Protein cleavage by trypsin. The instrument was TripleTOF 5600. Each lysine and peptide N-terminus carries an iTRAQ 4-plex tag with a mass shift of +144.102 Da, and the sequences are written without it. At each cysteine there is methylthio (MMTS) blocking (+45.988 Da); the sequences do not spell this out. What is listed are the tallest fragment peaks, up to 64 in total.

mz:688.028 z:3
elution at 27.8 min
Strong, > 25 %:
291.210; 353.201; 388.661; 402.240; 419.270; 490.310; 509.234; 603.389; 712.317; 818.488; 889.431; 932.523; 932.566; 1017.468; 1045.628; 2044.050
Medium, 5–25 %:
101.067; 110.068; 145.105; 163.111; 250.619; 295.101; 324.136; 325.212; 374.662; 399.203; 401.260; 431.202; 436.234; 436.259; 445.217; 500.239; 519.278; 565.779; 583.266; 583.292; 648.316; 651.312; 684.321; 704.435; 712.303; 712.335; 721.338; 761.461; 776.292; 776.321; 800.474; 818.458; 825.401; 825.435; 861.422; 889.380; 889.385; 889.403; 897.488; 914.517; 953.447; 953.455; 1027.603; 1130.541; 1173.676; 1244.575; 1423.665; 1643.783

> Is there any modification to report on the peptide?
Yes. To report: oxidation on M3 and oxidation on M4.

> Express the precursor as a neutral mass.
M = (m/z − 1.00728) × 3 = 2061.062 Da.

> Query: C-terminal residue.
It is lysine (K).

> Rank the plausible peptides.
AHM(ox)M(ox)EIQINGGTIAQK - 99%

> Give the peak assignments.
* 291.21 = y1+
* 324.14 = b4++
* 325.21 = a2+
* 353.20 = b2+
* 388.66 = b5++
* 401.26 = y2-H2O+
* 402.24 = y2-NH3+
* 419.27 = y2+
* 490.31 = y3+
* 500.24 = b3+
* 509.23 = b7++
* 565.78 = b8++
* 603.39 = y4+
* 651.31 = b10++
* 704.44 = y5+
* 712.32 = b5-CH4SO+
* 721.34 = b12-H2O++
* 761.46 = y6+
* 776.32 = b5+
* 800.47 = y7-H2O+
* 818.49 = y7+
* 825.40 = b6-CH4SO+
* 889.40 = b6+
* 914.52 = y8-H2O+
* 932.52 = y8+
* 953.46 = b7-CH4SO+
* 1017.47 = b7+
* 1027.60 = y9-H2O+
* 1045.63 = y9+
* 1130.54 = b8+
* 1173.68 = y10+
* 1244.58 = b9+
* 1643.78 = b14+

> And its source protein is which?
Large ribosomal subunit protein uL3z (ARP1, P17094), residues 179 to 194; number of other genes with the same peptide: 6.

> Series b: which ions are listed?
b2, b3, b4, b5, b6, b7, b8, b9, b10 and b14.

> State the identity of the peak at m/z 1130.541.
m/z 1130.541 = b8+; the first 8 residues (AHMMEIQI), charge 1+.

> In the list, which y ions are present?
y1, y2, y3, y4, y5, y6, y7, y8, y9 and y10.